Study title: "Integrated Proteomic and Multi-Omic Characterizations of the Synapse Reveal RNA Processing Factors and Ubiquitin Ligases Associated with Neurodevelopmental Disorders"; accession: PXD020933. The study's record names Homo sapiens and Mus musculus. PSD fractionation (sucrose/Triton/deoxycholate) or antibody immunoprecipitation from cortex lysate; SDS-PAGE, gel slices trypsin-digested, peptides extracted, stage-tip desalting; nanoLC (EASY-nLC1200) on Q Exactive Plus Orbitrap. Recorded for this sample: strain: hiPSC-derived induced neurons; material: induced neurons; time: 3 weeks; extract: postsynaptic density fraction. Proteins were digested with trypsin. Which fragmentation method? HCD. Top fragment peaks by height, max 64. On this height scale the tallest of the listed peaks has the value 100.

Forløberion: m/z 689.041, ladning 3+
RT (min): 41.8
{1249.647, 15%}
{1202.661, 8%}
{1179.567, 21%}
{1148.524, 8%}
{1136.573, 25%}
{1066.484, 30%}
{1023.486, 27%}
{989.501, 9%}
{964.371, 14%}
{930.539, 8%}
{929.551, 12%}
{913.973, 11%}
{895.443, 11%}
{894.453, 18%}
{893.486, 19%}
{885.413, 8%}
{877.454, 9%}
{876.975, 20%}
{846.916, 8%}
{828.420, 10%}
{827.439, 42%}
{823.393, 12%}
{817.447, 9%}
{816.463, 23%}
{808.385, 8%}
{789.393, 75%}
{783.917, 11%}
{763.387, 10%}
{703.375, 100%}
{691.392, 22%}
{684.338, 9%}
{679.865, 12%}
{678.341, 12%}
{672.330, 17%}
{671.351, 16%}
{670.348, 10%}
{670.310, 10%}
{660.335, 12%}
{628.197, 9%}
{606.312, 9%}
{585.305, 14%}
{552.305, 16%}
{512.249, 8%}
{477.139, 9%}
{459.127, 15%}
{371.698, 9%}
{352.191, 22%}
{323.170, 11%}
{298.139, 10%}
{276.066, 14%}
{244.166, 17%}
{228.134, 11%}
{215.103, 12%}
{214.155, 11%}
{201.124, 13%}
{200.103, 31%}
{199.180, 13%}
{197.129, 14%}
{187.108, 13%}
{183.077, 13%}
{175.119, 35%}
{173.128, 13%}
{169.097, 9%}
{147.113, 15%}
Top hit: TRTFNTSTGGLLLPSDTKR
Confidence in the match: probable, 90%
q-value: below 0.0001; Protein: X-ray repair cross-complementing protein 6 (XRCC6, P12956); Position in protein: 300-318; Observed mass: 2064.101 Da; Order taken from the database: T1-S7, T8-G10, S15-K18
Annotated peaks: y1 = 175.12 | y5 = 606.31 | y6 = 703.38 | y6(2+) = 352.19 | y7 = 816.46 | y8 = 929.55 | b7 = 808.39 | b10 = 1023.49 | b10(2+) = 512.25 | b11 = 1136.57 | b12 = 1249.65 | GGL internal = 228.13